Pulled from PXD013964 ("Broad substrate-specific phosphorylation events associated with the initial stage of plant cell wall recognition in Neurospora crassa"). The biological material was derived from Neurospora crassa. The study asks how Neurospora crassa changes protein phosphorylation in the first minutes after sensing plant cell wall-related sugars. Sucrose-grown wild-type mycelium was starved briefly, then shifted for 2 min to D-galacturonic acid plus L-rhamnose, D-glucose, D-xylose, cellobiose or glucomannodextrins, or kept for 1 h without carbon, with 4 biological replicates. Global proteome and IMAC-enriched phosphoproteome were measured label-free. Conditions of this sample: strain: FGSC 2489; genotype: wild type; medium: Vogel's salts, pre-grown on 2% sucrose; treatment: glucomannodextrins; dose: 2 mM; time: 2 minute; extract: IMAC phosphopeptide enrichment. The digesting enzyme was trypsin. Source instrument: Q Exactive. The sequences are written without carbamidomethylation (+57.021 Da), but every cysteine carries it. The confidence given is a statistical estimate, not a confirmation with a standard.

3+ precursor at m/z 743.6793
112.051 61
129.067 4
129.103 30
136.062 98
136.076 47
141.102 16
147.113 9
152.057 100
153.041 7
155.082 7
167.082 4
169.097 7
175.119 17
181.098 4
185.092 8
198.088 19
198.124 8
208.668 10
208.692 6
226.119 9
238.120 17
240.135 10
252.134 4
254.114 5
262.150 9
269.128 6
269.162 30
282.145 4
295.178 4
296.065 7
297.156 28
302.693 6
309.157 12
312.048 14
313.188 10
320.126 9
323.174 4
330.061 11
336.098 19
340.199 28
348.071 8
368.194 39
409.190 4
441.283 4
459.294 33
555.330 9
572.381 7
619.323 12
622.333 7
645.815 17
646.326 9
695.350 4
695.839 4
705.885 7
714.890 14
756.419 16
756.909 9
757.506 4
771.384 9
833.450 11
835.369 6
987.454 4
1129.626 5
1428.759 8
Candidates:
#1 AGS[Phospho]VAPGT[Phospho]PTTADADGKLPSKK, 0.95
Mods: phosphorylation on S3 and phosphorylation on T8 | Chemical formula: C88H151N25O38P2 | Precursor error: +1.5 ppm | Bonds covered: 7 of 21 | Protein match: Transcription initiation factor TFIID subunit 4 (NCU03480, Q1K508) | Residues: 720-741 | Taxon: Neurospora crassa | Neutral mass: 2228.016 Da | Residues whose order the peaks leave open: A1-G2, V4-T8, P9-T11, A12-K17, P19-K21
Assigned peaks:
368.194	b5-H3PO4
459.294	y4
129.103	y1-H2O
297.156	b4-H3PO4
336.098	int. PGT[Phospho]
198.088	b3-H3PO4
714.890	y14(2+)
833.450	y17-H3PO4(2+)
313.188	int. PSK
147.113	y1
226.119	int. APG
1428.759	y14
296.065	b3
705.885	y14-H2O(2+)
572.381	y5
1129.626	y11
295.178	int. PSK-H2O
129.067	b2
441.283	y4-H2O